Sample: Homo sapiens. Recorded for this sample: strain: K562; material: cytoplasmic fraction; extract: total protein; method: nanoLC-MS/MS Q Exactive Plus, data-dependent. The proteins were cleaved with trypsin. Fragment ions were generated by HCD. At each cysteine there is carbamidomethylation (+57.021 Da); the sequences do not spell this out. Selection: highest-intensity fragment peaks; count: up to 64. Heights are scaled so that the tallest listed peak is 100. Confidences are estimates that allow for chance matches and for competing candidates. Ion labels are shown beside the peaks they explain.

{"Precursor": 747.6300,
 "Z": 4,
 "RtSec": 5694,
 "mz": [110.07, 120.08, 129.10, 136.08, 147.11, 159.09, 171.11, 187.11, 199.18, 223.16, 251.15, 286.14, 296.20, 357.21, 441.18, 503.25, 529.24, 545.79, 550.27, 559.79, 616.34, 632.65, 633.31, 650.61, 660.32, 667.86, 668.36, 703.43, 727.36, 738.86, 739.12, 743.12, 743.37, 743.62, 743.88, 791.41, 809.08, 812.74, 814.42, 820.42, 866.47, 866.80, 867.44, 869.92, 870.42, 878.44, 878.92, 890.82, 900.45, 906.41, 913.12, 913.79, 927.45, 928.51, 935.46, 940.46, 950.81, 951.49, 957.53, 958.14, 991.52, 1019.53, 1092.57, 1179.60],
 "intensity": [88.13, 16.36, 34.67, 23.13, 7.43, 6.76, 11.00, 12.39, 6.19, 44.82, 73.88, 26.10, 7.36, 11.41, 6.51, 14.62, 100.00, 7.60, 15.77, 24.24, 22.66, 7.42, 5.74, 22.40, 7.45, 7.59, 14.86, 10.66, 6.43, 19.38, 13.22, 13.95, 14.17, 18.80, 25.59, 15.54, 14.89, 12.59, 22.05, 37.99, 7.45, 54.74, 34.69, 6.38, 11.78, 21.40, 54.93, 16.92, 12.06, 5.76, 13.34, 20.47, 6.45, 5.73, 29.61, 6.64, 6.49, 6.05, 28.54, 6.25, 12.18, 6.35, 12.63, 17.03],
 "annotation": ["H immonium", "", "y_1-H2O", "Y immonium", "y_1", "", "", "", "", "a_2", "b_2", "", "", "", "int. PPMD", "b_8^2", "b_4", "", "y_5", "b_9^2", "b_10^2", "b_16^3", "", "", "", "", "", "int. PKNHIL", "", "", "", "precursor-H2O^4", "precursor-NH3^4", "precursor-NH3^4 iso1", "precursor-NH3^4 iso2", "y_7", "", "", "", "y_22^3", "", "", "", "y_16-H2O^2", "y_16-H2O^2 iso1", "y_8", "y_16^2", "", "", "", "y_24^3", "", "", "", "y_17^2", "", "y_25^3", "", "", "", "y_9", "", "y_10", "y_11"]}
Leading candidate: HLYDPKNHILPPMDHSTISLQMGTNK - confident, 99%
Modifications: none
Chemical formula: C131H207N37O39S2
Precursor error: +3.9 ppm
Cleavages seen: 13 of 25
Order not fixed by the main ion series: Y3-D4, P5-H8, P11-H15, L20-Q21, M22-N25